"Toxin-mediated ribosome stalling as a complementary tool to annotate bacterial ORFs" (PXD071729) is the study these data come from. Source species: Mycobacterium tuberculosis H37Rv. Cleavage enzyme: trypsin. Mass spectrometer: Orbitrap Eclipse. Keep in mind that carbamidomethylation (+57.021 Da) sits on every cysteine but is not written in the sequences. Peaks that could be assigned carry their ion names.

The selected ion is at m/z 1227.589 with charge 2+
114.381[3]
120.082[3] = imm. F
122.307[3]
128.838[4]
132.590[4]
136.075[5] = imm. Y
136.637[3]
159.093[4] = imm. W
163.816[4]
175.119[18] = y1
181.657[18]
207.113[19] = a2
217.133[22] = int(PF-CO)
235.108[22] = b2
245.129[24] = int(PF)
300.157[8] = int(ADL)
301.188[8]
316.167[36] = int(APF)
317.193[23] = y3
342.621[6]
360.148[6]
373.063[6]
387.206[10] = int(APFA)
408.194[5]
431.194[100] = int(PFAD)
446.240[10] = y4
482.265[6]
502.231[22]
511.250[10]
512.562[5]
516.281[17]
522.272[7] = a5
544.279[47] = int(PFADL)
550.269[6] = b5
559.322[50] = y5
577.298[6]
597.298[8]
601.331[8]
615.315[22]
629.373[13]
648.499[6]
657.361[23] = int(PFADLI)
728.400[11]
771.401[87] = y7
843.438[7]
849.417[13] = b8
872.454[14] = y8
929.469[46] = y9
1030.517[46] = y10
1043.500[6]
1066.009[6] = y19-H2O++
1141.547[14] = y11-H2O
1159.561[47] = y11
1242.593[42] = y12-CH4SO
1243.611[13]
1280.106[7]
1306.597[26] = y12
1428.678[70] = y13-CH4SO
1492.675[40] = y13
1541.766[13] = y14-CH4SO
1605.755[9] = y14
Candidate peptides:
1) AYAPFADLIWM[Oxidation]ETGTPDLEAAR (confidence 99%)
Chemical formula: C111H164N26O35S
Calculated mass: 2453.1573 Da
Explained intensity: 79%
Protein's organism: Mycobacterium tuberculosis
Neutral mass: 2453.163 Da
Residues whose order the peaks leave open: A1-Y2, A3-F5, A6-L8, P16-D17